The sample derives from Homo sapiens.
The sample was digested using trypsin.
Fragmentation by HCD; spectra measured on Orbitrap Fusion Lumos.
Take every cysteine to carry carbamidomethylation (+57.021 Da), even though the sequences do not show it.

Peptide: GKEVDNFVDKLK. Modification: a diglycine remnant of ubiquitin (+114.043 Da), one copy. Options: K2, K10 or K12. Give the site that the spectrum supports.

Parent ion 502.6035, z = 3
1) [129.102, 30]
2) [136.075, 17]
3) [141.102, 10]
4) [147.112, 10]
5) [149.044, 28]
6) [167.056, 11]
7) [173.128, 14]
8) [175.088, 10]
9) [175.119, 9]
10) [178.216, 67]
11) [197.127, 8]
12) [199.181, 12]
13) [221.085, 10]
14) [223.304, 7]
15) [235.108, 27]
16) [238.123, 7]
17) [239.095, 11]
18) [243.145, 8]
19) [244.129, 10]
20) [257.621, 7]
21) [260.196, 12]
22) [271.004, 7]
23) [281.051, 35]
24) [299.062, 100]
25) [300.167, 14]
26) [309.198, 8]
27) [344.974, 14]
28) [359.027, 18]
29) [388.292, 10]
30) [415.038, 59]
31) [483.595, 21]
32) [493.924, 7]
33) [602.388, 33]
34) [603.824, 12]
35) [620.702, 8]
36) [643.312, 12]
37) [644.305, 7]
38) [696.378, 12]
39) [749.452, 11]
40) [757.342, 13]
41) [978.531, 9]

Localization to K2 is in line with b2 at 300.167, y5 at 602.388 and b6 at 757.342; localization to K10 is not. The site that agrees with b2 at 300.167, y5 at 602.388 and b6 at 757.342 is K2 and not K12. site: K2 | peptide: GK[+114.0429]EVDNFVDKLK.

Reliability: secure
Marked peaks: y1-H2O at 129.102, y1 at 147.112, y2 at 260.196, b2 at 300.167, y3 at 388.292, y11^3 at 483.595, y5 at 602.388, y10^2 at 603.824, b5 at 643.312, y6 at 749.452, b6 at 757.342, y8 at 978.531